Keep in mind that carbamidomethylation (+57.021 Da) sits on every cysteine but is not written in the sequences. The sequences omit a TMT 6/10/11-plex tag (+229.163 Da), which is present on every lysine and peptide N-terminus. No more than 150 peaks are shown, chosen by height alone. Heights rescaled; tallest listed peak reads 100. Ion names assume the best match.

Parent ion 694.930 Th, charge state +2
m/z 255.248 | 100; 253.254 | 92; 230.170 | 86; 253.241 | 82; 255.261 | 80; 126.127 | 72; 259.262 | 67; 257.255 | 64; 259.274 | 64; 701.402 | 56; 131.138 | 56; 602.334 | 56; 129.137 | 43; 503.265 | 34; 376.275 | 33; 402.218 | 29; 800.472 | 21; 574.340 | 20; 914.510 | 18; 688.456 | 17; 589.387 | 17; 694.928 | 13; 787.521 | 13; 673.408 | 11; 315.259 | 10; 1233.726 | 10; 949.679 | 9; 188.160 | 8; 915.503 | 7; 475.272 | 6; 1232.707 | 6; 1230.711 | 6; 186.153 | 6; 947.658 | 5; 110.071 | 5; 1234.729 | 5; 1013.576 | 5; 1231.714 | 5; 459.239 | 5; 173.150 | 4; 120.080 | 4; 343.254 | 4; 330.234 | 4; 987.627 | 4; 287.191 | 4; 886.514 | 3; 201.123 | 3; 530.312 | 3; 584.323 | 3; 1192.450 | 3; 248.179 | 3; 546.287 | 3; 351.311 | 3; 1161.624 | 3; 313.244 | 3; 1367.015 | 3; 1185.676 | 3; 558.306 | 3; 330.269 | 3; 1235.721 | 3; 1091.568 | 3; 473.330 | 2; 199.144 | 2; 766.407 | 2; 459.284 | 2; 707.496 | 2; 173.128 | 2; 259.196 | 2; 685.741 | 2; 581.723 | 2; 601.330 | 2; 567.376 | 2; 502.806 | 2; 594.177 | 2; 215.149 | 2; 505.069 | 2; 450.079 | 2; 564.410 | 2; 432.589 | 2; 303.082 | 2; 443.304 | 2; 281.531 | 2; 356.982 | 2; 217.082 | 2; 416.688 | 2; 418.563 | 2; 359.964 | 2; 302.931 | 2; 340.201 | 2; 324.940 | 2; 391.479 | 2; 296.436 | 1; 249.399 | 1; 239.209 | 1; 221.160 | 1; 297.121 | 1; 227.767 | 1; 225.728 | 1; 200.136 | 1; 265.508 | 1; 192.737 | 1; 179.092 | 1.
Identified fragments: 376.275 [y(1)] | 589.387 [y(3)] | 688.456 [y(4)] | 787.521 [y(5)] | 287.191 [b(1)] | 402.218 [b(2)] | 503.265 [b(3)] | 602.334 [b(4)] | 701.402 [b(5)] | 800.472 [b(6)] | 914.510 [b(7)] | 1013.576 [b(8)] | 584.323 [b(4)-H2O] | 259.196 [a(1)] | 475.272 [a(3)] | 574.340 [a(4)] | 673.408 [a(5)] | 886.514 [a(7)] | 694.928 [parent++] | 230.170 [tag ion] | 126.127 [reporter ion] | 129.137 [reporter ion] | 131.138 [reporter ion]
Best candidate: GDTVVVNVK
Confidence: near certain, 99%
Mods: only the fixed ones
Calculated monoisotopic mass: 1387.8441 Da
Explained intensity: 45%
Bond coverage: 8 of 8
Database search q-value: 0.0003
Observed mass: 1387.845 Da
Order taken from the database: none

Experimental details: The sample material stems from Mytilus galloprovincialis. Sample conditions: material: oocytes; multiplexed conditions: seawater control, DMSO 1.5 M, ethylene glycol 1.5 M, each cryoprotectant with flash freezing or monitored slow freezing; fraction: 4. The peptides result from digestion with trypsin. These spectra were measured on LTQ Orbitrap Elite.